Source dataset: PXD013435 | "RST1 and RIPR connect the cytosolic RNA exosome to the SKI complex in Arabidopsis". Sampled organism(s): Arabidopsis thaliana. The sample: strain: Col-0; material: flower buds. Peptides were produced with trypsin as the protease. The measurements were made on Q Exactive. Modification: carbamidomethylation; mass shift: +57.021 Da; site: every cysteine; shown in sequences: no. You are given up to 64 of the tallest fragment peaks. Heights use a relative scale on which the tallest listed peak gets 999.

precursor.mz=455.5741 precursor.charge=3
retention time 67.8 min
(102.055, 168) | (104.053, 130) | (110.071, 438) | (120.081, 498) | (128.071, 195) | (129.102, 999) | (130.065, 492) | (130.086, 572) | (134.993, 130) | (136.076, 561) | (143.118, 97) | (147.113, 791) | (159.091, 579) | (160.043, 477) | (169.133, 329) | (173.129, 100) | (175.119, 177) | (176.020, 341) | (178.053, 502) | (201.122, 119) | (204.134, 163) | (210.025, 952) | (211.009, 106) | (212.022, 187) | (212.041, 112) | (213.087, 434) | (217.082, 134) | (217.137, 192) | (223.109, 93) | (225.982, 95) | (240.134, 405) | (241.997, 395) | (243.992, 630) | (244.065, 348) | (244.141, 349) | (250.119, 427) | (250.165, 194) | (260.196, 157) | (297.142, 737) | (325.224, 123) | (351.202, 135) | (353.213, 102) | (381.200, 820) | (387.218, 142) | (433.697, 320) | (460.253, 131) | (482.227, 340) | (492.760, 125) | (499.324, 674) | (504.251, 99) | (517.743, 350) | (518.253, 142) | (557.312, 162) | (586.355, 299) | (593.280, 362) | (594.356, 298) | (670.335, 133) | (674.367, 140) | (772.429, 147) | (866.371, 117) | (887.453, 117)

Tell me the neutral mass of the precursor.
M = (m/z − 1.00728) × 3 = 1363.700 Da.

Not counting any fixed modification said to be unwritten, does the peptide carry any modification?
No, none to report.

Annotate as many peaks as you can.
147.113: y1 +K | 260.196: y2 +I | 499.324: y5 +PAA | 250.165: y5++ | 586.355: y6 +S | 772.429: y7 +W | 887.453: y8 +D | 492.760: y9++ +P | 244.141: b2 +SR | 381.200: b3 +H | 593.280: b5 +PD | 297.142: b5++ | 433.697: b7++ +WS | 482.227: b8++ +P | 517.743: b9++ +A | 129.102: y1-H2O | 130.086: y1-NH3 | 240.134: int PAA | 110.071: immonium H | 159.091: immonium W

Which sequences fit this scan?
SRHPDWSPAAIK
Confidence in the match: 0.99
Other contenders: n/a

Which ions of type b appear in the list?
b2, b3, b5, b7, b8 and b9.

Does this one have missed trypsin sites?
1 altogether: after R2.

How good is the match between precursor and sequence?
Calculated m/z 455.5738 implies an error of +0.6 ppm.